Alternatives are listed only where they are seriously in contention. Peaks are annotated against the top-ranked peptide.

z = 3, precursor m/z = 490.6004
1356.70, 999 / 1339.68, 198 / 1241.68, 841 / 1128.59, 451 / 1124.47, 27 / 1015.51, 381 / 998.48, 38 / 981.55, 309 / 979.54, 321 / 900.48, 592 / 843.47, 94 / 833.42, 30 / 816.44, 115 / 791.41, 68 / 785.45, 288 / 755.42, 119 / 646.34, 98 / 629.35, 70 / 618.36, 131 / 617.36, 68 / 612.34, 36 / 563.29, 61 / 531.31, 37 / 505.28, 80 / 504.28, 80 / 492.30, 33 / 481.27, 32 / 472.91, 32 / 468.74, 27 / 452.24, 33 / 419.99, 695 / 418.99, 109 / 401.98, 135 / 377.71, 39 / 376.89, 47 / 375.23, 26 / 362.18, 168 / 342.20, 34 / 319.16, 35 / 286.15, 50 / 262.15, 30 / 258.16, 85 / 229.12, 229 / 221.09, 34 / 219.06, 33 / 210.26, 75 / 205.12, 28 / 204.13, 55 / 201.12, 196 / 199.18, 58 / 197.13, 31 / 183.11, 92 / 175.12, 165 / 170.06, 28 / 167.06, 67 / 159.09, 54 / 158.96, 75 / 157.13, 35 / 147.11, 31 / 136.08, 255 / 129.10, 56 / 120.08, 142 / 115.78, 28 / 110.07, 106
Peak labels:
y1 +R 175.12
y4 +GIF 492.30
y5 +H 629.35
y6 +R 785.45
y7 +D 900.48
y8 +D 1015.51
y9 +I 1128.59
y10 +L 1241.68
y11 +D 1356.70
b2 +LD 229.12
b3 +L 342.20
y8-NH3 998.48
y11-NH3 1339.68
a2 201.12
immonium H 110.07
immonium F 120.08
Candidate sequences:
- LDLIDDRHGIFR [very high]
Modified residues: none | Precursor mass error: +0.5 ppm | Bond coverage: 9 of 11 | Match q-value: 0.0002 | Protein's organism: Nitrososphaera viennensis | Order not fixed by the main ion series: G9-F11

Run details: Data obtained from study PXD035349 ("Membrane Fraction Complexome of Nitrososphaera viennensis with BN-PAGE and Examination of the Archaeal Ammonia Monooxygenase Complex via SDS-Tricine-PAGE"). Species: Nitrososphaera viennensis EN76. Protease used: trypsin. The data come from Q Exactive HF. The peak lists were processed by MaxQuant, which moves fragments of known charge to their 1+ m/z.